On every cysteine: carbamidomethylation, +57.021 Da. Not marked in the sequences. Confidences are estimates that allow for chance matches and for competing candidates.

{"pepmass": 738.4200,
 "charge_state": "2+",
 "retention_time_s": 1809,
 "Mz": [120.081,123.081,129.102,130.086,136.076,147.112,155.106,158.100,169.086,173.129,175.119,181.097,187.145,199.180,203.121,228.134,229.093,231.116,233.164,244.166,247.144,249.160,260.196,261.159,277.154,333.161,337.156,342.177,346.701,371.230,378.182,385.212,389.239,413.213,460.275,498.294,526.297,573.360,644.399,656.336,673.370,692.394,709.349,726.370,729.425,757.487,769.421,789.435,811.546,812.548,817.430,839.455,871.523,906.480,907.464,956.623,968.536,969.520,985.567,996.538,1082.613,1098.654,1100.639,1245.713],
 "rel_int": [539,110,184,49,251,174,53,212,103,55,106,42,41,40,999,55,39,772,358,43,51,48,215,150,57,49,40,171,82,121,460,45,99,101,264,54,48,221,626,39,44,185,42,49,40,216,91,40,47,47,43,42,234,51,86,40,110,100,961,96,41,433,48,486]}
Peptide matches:
- MVFINNIALAQ[Deamidated]IK: 0.99
Elemental formula: C68H114N16O18S | Calculated monoisotopic mass: 1474.8218 Da | Precursor error: +2.5 ppm | Intensity explained: 75% | Bonds covered: 11 of 12 | Protein's organism: Homo sapiens | Neutral mass: 1474.825 Da | Order not fixed by the main ion series: M1-V2
Fragment ions:
Imm-F: 120.081
y1-H2O: 129.102
y1-NH3: 130.086
y1: 147.112
a2: 203.121
int(IN): 228.134
int(NN): 229.093
b2: 231.116
int(FI-CO): 233.164
int(VF): 247.144
y2: 260.196
int(FI): 261.159
int(INN): 342.177
y3-H2O: 371.230
b3: 378.182
y3: 389.239
int(NNIA): 413.213
y4: 460.275
y5: 573.360
y6: 644.399
y7: 757.487
y8: 871.523
y9-NH3: 968.536
y9: 985.567
y10: 1098.654
y11: 1245.713

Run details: The material is from Homo sapiens. Conditions of this sample: run type: fraction series; strain: HEK293; material: cells; fraction: 19. enzyme=trypsin. Tandem mass spectra were obtained by HCD.